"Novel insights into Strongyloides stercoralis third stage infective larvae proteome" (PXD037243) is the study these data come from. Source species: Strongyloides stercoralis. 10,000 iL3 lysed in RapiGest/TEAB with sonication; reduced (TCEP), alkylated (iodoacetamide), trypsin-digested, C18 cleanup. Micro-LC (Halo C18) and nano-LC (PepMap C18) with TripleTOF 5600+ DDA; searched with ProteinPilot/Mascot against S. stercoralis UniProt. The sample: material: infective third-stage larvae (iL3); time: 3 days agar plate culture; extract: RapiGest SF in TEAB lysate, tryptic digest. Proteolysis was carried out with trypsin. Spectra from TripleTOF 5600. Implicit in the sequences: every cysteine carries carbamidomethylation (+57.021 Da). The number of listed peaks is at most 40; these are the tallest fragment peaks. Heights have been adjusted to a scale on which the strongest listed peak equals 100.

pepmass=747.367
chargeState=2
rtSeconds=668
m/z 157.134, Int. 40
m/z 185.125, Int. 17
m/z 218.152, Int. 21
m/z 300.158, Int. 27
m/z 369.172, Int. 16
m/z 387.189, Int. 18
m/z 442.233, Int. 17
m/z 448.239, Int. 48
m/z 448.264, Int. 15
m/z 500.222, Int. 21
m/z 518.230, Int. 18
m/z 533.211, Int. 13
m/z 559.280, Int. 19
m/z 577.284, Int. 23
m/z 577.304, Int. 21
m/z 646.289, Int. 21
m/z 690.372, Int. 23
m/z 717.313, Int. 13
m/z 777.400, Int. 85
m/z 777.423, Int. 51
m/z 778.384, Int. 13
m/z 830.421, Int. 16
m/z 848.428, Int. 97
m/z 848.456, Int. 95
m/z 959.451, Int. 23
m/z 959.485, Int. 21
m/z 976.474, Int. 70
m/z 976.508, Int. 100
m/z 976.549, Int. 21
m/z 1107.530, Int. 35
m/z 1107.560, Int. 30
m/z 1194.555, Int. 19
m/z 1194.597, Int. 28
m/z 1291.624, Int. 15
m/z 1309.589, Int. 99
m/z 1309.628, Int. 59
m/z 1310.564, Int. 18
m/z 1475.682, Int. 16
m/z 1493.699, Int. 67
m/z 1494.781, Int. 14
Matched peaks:
218.152  y2 +AK
448.239  y4 +TE
577.284  y5 +E
690.372  y6 +L
777.400  y7 +S
848.428  y8 +A
976.508  y9 +Q
1107.530  y10 +M
1194.555  y11 +S
1309.589  y12 +D
300.158  b3 +AID
387.189  b4 +S
518.230  b5 +M
646.289  b6 +Q
717.313  b7 +A
559.280  y5-18
830.421  y8-18
959.485  y9-17
369.172  b4-18
500.222  b5-18
157.134  a2
Leading candidate: AIDSMQASLETEAK - firm
Monoisotopic mass: 1492.7079 Da | Matched intensity: 56% | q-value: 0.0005 | Order taken from the database: A1-I2, T11-E12, A13-K14